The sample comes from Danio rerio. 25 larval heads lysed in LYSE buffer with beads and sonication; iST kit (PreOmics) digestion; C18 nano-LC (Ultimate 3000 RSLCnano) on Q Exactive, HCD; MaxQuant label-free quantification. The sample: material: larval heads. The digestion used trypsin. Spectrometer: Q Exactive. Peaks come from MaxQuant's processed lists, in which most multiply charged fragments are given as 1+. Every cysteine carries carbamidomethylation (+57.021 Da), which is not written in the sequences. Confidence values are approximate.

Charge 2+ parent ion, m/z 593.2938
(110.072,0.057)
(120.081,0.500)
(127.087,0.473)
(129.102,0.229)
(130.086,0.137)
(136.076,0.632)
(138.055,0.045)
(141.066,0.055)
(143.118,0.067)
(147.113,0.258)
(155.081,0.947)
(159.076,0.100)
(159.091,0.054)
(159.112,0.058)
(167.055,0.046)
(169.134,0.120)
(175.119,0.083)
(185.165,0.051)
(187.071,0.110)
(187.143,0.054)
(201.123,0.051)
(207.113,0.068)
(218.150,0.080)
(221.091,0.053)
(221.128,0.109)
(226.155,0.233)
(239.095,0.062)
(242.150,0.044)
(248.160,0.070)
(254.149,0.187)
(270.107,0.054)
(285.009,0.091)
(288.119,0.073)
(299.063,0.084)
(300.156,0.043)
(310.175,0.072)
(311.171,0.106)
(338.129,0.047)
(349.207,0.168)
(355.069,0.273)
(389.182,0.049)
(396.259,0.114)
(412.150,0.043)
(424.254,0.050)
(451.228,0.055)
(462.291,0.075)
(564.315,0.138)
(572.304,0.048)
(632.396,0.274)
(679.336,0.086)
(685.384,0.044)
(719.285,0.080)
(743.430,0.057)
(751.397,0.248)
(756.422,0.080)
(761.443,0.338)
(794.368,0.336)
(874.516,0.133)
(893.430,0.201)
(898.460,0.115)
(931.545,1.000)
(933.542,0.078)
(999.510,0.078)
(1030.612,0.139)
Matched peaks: 147.11 [y1 +K], 218.15 [y2 +A], 751.40 [y7], 898.46 [y8 +F], 999.51 [y9 +T], 187.07 [b2 +AD], 288.12 [b3 +T], 129.10 [y1-H2O], 130.09 [y1-NH3], 201.12 [y2-NH3], 270.11 [b3-H2O], 159.08 [a2], 120.08 [immonium F]
Best candidate: ADTFSFADLAK, 0.99
Modified residues: none; Chemical formula: C54H80N12O18; Calculated mass: 1184.5714 Da; Mass error: +1.4 ppm; Explained intensity: 21%; Bonds covered: 5 of 10; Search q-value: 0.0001; Source protein: E3 SUMO-protein ligase RanBP2 isoform X1 (ranbp2, A0AC58GFB4)